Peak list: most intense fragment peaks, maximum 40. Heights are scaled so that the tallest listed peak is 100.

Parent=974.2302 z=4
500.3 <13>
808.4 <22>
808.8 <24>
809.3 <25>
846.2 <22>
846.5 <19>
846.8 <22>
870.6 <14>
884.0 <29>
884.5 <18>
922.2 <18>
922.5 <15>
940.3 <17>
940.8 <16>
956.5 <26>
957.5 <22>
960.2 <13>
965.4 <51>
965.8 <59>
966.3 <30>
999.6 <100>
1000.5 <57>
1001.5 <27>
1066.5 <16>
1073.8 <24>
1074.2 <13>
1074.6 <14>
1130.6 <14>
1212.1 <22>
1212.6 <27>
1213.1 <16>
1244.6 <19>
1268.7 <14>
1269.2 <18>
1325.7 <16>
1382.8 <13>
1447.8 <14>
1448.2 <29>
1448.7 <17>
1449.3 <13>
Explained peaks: 999.6 [y8] | 500.3 [y8^2+] | 1130.6 [y9] | 1244.6 [y10] | 1066.5 [b13^2+] | 1212.6 [b15^2+] | 1269.2 [b16^2+] | 1325.7 [b17^2+] | 1382.8 [b18^2+] | 884.5 [y7-H2O] | 1448.2 [b19^2+ or y21-H2O^2+] | 1000.5 [y8 M+1]
ID: (+304.21)-ADNNFN(+0.98)K(+304.21)EQQN(+0.98)AFYEILNMPNLNEEQR 10%; (+304.21)-ADN(+0.98)NFNK(+304.21)EQQN(+0.98)AFYEILNMPNLNEEQR 10%; (+304.21)-ADNN(+0.98)FNK(+304.21)EQQN(+0.98)AFYEILNMPNLNEEQR 5%; (+304.21)-ADNNFNK(+304.21)EQQ(+0.98)N(+0.98)AFYEILNMPNLNEEQR 5%; none of these 70%
The fragments leave the site open.

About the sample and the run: The sample derives from Mus musculus. The study asks which proteins bind neuronal PI3K in response to astrocyte-secreted signals. The sample: strain: Ht22; material: cells; extract: PI3K p85 immunoprecipitate; mixed channels: astrocyte conditioned media x3, cell-free media x3, blocking-peptide negative control. The protease here was trypsin. Acquired on Orbitrap Fusion with CID. Expect fragment mass errors of up to 0.5 m/z.